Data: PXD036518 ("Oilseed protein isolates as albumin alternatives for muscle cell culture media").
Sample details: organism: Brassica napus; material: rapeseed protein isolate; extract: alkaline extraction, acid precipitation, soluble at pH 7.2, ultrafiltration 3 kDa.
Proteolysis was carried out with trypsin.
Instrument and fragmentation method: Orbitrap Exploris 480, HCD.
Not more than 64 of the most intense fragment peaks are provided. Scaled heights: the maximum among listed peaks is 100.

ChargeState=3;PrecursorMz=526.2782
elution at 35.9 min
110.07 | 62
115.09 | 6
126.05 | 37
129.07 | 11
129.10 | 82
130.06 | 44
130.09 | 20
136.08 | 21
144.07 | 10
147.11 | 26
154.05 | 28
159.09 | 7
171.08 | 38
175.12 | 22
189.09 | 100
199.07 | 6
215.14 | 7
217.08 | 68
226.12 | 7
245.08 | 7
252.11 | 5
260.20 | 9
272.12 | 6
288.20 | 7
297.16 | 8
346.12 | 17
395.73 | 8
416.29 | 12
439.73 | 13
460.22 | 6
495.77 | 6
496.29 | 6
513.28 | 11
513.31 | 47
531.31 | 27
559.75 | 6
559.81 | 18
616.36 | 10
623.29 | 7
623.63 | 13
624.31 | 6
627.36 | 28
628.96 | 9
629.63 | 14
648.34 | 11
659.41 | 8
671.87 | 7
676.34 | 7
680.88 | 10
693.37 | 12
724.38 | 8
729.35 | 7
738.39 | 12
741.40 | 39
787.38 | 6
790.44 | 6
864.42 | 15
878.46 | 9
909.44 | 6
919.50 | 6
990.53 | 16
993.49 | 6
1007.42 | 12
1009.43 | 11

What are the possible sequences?
TDEIKAEMKN[Deamidated]GVLK
Estimated confidence: high, 99%

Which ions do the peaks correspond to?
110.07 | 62 none
115.09 | 6 none
126.05 | 37 none
129.07 | 11 none
129.10 | 82 y1-18
130.06 | 44 none
130.09 | 20 y1-17
136.08 | 21 none
144.07 | 10 none
147.11 | 26 y1
154.05 | 28 none
159.09 | 7 none
171.08 | 38 none
175.12 | 22 none
189.09 | 100 a2
199.07 | 6 b2-18
215.14 | 7 none
217.08 | 68 b2
226.12 | 7 none
245.08 | 7 none
252.11 | 5 none
260.20 | 9 y2
272.12 | 6 int N[Deamidated]GV
288.20 | 7 none
297.16 | 8 none
346.12 | 17 b3
395.73 | 8 y7^2+
416.29 | 12 y4
439.73 | 13 none
460.22 | 6 int KAEM
495.77 | 6 y9^2+
496.29 | 6 none
513.28 | 11 none
513.31 | 47 none
531.31 | 27 y5
559.75 | 6 none
559.81 | 18 y10^2+
616.36 | 10 y11^2+
623.29 | 7 none
623.63 | 13 none
624.31 | 6 none
627.36 | 28 none
628.96 | 9 none
629.63 | 14 none
648.34 | 11 none
659.41 | 8 y6
671.87 | 7 y12-18^2+
676.34 | 7 none
680.88 | 10 y12^2+
693.37 | 12 none
724.38 | 8 none
729.35 | 7 none
738.39 | 12 y13^2+
741.40 | 39 none
787.38 | 6 b7
790.44 | 6 y7
864.42 | 15 none
878.46 | 9 none
909.44 | 6 none
919.50 | 6 none
990.53 | 16 y9
993.49 | 6 none
1007.42 | 12 none
1009.43 | 11 none

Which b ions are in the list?
b2, b3 and b7.